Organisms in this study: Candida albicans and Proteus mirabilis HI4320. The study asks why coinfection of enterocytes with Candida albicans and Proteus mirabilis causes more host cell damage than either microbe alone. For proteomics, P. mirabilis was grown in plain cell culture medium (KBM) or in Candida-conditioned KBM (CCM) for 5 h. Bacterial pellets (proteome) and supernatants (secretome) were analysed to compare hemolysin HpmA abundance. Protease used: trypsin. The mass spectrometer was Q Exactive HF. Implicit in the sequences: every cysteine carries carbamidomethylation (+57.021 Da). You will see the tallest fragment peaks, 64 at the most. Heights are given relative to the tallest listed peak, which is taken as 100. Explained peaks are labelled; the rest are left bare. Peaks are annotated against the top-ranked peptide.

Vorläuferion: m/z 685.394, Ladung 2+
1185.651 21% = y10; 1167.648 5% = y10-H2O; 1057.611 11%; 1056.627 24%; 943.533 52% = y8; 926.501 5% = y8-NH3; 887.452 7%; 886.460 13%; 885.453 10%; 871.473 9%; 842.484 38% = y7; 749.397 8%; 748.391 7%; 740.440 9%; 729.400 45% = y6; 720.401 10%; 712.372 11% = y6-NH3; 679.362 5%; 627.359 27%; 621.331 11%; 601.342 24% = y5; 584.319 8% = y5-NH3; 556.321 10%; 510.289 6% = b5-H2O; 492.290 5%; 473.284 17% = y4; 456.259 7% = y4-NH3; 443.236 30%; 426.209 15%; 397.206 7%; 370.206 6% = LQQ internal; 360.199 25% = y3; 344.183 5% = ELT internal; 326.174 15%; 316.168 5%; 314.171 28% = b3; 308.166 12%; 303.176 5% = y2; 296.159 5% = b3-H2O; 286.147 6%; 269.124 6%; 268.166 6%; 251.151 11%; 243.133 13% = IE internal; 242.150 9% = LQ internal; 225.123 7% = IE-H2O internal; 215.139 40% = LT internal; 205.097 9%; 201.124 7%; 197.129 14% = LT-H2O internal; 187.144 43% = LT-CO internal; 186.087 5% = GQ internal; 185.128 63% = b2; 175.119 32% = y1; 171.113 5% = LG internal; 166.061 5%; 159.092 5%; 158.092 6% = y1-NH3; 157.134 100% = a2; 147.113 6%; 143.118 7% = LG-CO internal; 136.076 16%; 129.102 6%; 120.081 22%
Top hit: AIELTLQQLGQR
How sure: 99%
Mods: none
Elemental formula: C59H104N18O19
Intensity explained: 65%
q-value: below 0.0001
Source protein: Putative gluconeogenesis factor (PMI0609, B4ESU9)
Position in protein: 293-304
Order taken from the database: A1-I2